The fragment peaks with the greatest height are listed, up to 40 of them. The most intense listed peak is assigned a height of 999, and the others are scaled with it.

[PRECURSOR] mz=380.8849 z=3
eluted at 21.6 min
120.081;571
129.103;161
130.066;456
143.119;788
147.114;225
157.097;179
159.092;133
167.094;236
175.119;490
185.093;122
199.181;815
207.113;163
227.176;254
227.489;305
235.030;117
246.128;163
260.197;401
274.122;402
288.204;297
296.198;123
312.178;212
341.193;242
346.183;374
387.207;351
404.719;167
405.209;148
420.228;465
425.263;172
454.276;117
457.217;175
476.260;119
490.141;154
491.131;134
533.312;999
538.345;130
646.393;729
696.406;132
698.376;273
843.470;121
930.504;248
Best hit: LPSFELLH(cam)K (prob. 0.40)
Observed mass: 1139.633 Da
What each peak is: immonium F = 120.08 | y7 = 930.50 | y2 = 341.19 | y1 = 147.11 | y1-18 = 129.10 | y5 = 696.41 | y6 = 843.47 | y3 = 454.28

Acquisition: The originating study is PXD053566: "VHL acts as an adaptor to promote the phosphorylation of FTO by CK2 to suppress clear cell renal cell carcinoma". The biological source of the sample is Homo sapiens. The digest was prepared with trypsin. Spectra from Q Exactive HF, fragmentation method HCD.